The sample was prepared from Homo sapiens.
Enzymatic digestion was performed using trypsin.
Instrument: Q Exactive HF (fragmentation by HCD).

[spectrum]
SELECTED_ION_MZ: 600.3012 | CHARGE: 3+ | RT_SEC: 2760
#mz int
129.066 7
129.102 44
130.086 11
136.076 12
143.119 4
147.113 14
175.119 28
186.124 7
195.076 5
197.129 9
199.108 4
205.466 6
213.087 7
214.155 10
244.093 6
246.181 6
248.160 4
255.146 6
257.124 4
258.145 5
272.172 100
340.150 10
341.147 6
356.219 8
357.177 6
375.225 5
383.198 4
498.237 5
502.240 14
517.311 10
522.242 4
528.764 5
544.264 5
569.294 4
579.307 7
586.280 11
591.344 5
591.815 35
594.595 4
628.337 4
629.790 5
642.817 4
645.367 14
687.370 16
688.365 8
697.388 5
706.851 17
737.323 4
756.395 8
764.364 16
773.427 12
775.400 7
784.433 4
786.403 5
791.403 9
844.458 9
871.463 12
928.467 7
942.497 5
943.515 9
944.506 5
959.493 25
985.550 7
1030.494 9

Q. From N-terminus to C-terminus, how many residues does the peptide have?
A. Length: 15 residues.

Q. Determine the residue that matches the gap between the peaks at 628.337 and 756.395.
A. A difference of 128.058 is observed; it matches glutamine (Q), residue mass 128.059.

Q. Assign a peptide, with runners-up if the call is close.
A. DPERPPVHDQLQDPR
Certainty: firm, 99%

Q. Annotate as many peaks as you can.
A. y2 = 272.172, y1 = 175.119, b12²⁺ = 706.851, b13²⁺ = 764.364, b10²⁺ = 586.280, b7 = 791.403, y6 = 756.395, b8 = 928.467, b2 = 213.087, y2-NH3 = 255.146, int DQL = 357.177, int QDP = 341.147, b4 = 498.237, b2-H2O = 195.076, b11²⁺ = 642.817, y5 = 628.337, b9²⁺ = 522.242

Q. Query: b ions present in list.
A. b2, b4, b7, b8, b9, b10, b11, b12 and b13.